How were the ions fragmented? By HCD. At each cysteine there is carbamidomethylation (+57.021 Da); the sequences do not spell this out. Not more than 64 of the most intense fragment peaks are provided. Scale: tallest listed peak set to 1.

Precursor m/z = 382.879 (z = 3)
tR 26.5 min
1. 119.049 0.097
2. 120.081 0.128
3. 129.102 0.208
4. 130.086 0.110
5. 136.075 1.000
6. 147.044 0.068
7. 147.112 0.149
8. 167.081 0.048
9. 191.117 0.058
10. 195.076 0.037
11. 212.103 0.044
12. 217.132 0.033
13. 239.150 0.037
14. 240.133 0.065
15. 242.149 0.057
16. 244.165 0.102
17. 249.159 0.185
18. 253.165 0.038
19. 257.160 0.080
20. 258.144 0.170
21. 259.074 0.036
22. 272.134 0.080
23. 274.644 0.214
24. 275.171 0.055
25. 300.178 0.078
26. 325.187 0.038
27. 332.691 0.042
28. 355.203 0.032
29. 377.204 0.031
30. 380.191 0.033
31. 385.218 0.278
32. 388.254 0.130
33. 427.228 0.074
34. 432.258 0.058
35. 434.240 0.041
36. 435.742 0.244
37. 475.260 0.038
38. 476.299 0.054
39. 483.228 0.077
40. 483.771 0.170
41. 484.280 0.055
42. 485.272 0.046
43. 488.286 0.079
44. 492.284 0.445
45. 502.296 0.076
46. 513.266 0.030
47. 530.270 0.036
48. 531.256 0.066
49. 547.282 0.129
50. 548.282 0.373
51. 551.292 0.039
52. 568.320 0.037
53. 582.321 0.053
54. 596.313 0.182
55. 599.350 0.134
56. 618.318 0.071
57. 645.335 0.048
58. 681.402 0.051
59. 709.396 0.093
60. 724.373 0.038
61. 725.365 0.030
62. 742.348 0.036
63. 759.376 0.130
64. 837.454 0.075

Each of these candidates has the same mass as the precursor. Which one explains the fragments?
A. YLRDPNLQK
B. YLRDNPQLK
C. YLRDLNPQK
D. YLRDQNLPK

Choice A (YLRDPNLQK).

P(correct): 0.99
Annotated peaks: 129.10 is y1-H2O, 130.09 is y1-NH3, 136.08 is immonium Y, 147.11 is y1, 212.10 is int PN, 217.13 is b3^2+, 242.15 is int LQ, 249.16 is a2, 257.16 is y2-H2O, 258.14 is y2-NH3, 272.13 is int RD, 274.64 is b4^2+, 275.17 is y2, 300.18 is y5^2+, 325.19 is int PNL, 377.20 is parent-NH3^3+, 380.19 is b6^2+, 385.22 is int LRD, 388.25 is y3, 427.23 is y7-NH3^2+, 435.74 is y7^2+, 483.23 is int RDPN, 483.77 is y8-NH3^2+, 485.27 is y4-NH3, 492.28 is y8^2+, 502.30 is y4, 530.27 is b4-H2O, 531.26 is b4-NH3, 548.28 is b4, 582.32 is y5-NH3, 599.35 is y5, 645.34 is b5, 742.35 is b6-NH3, 759.38 is b6